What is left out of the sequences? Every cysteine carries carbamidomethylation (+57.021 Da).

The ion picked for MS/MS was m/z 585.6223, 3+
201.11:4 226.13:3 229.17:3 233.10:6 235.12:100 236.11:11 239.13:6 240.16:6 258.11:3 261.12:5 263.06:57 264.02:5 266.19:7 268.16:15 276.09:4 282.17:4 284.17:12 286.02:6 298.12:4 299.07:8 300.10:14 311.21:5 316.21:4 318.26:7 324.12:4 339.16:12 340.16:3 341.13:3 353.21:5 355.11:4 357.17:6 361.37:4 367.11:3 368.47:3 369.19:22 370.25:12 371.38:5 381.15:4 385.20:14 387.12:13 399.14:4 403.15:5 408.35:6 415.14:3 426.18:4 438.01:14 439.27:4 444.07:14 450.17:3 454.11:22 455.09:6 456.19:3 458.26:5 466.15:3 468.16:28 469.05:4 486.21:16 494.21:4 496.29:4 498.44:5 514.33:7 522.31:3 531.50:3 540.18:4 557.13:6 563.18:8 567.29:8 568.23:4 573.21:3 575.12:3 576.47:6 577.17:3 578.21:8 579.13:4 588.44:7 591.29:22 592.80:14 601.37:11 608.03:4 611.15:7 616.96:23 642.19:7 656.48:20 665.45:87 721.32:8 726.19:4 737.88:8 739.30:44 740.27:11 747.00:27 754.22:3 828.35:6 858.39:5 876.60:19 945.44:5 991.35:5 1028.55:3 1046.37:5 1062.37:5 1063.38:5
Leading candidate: VYYPGLADHPGAETHK
Match probability: 0.99
Modifications: none | Calculated mass: 1753.8424 Da | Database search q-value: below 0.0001 | Protein match: Cystathionine beta-lyase MetC (metC, O31632) | Position in protein: 277-292
Assigned peaks: a2 at 235.12, b2 at 263.06, y2 at 284.17, y3 at 385.20, b3 at 426.18, y13^3+ at 444.07, y4 at 514.33, y5-H2O at 567.29, y12^2+ at 616.96, y13-H2O^2+ at 656.48, y13^2+ at 665.45, y7-H2O at 721.32, y7 at 739.30, y7 isotope at 740.27, y14^2+ at 747.00, y15^2+ at 828.35, y9 at 991.35

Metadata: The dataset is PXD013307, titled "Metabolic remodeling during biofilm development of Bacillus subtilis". The biological source of the sample is Bacillus subtilis subsp. subtilis NCIB 3610 = ATCC 6051 = DSM 10. Experimental condition: strain: NCIB 3610; material: pellicle biofilm cells; time: 32 h. Digestion of the proteins employed trypsin. Fragmentation mode: HCD. Expect fragment mass errors of up to 0.5 m/z.